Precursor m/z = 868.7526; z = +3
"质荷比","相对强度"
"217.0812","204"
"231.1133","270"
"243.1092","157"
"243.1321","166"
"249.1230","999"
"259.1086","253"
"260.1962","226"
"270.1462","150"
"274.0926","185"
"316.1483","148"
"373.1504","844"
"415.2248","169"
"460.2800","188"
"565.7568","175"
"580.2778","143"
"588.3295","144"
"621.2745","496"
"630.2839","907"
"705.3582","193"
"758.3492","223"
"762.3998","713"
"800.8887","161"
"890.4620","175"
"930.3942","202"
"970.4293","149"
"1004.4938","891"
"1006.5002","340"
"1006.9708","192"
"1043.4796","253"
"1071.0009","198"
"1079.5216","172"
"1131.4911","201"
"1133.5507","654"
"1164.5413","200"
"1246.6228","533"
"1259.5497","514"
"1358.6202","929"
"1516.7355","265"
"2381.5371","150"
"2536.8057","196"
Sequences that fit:
* KHSGFEDELSEVLENQSSQAELK: 99%
Error: +0.3 ppm
Share of listed intensity explained: 59%
Bonds covered: 12 of 22
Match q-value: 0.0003
Protein's organism: Homo sapiens
Residues whose order the peaks leave open: K1-E8, A20-E21, L22-K23
Peak assignments: b12 1358.6202; b11 2+ 630.2839; y9 1004.4938; y7 762.3998; y10 1133.5507; y11 1246.6228; b11 1259.5497; b11-H2O 2+ 621.2745; b9 1043.4796; y2 260.1962; int(SE) 217.0812; b8 930.3942; y4 460.2800; y8 890.4620; b10 2+ 565.7568; int(EL) 243.1321; b14 2+ 800.8887; int(NQ) 243.1092; int(SEV) 316.1483; y5 588.3295

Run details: Organism(s): Homo sapiens. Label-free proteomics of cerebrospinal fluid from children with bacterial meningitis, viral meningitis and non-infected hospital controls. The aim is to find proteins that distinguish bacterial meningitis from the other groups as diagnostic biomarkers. Conditions of this sample: material: cerebrospinal fluid. Enzyme: trypsin. The mass spectrometer was Q Exactive. Charge deconvolution was applied to those fragments whose charge was readable.